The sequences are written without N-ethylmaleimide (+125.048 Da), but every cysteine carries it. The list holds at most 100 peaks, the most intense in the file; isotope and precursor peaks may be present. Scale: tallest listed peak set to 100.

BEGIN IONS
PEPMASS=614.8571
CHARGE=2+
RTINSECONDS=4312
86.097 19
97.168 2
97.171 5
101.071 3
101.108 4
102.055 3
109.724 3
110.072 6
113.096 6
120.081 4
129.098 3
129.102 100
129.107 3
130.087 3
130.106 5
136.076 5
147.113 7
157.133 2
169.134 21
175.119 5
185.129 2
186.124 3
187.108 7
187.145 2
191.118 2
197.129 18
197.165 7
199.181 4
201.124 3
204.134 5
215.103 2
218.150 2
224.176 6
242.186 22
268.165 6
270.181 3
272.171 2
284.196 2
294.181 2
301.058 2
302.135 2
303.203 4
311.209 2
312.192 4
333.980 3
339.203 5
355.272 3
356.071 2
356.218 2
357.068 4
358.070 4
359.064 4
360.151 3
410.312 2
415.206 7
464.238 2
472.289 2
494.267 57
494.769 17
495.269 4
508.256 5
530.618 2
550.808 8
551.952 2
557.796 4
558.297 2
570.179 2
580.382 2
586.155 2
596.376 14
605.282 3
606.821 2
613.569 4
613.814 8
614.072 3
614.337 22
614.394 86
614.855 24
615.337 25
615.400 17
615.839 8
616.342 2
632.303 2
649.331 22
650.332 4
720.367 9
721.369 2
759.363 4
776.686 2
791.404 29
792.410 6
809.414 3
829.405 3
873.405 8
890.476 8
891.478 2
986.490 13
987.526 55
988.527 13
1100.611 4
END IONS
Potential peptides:
- KLPVAAPNQYK (99%)
Elemental formula: C57H93N15O15 | Monoisotopic mass: 1227.6976 Da | Explained intensity: 56% | Bond coverage: 7 of 10 | Protein: LD23647p (Dmel\CG5787, Q9VK59) | Position in protein: 524-534 | Species: Drosophila melanogaster | Measured neutral mass: 1227.700 Da | Stretches of unproven order: P7-Y10
Fragment annotation: immonium L/I (86.097), immonium Q (101.071), a1 (101.108), y1-H2O (129.102), y1-NH3 (130.087), y1-H2O isotope (130.106), immonium Y (136.076), y1 (147.113), internal PV-CO (169.134), internal PV (197.129), b2-H2O (224.176), b2 (242.186), internal PVA (268.165), internal PVAA (339.203), y9^2+ (494.267), y9^2+ isotope (494.769), y9^2+ 2nd isotope (495.269), y10^2+ (550.808), b6 (580.382), precursor^2+ (614.855), y5-NH3 (632.303), y5 (649.331), y5 isotope (650.332), y6 (720.367), y6 isotope (721.369), y7 (791.404), y7 isotope (792.410), y8 (890.476), y8 isotope (891.478), y9 (987.526), y9 isotope (988.527), y10 (1100.611)

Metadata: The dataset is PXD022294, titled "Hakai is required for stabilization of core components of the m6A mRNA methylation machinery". Taxonomy: Drosophila melanogaster. Conditions of this sample: strain: S2R+; material: cells; genotype: control knockdown (lacZ dsRNA). Proteins were proteolysed with trypsin. Which instrument and fragmentation? Q Exactive Plus and HCD.